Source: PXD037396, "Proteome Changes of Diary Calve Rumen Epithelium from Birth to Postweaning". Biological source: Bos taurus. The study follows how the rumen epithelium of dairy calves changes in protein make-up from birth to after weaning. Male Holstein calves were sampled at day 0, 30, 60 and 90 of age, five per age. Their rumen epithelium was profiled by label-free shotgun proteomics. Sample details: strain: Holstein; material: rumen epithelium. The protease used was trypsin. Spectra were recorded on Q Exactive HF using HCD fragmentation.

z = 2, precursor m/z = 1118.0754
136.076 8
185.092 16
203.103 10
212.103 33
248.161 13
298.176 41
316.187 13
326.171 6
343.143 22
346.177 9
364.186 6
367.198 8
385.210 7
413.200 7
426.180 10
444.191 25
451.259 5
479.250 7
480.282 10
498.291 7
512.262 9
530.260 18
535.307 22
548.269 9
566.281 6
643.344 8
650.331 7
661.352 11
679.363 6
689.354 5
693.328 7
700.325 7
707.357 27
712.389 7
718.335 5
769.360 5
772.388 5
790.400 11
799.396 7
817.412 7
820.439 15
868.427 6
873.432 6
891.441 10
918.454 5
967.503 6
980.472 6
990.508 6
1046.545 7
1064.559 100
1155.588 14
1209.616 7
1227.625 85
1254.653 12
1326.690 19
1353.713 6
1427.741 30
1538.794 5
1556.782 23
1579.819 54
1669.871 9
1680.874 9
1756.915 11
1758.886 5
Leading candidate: TTLYSLETVYPFLGDSTVTK (99%)
Modifications: none | Elemental formula: C103H159N21O34 | Error: +0.2 ppm | Intensity explained: 62% | Bond coverage: 15 of 19 | Neutral mass: 2234.136 Da | Order not shown by the fragments: S16-V18, T19-K20
Peak identities: immonium Y 136.076, b2-H2O 185.092, b2 203.103, y2 248.161, b3-H2O 298.176, b3 316.187, int. LYS-H2O 346.177, int. LYS 364.186, b4 479.250, int. PFLGD 530.260, y5 535.307, b5-H2O 548.269, b5 566.281, y6 650.331, b6-H2O 661.352, b6 679.363, y7 707.357, b7-H2O 790.400, y8 820.439, b8-H2O 891.441, y9 967.503, b9-H2O 990.508, y10-H2O 1046.545, y10 1064.559, y11-H2O 1209.616, y11 1227.625, y12 1326.690, y13 1427.741, y14 1556.782, y15 1669.871, y16 1756.915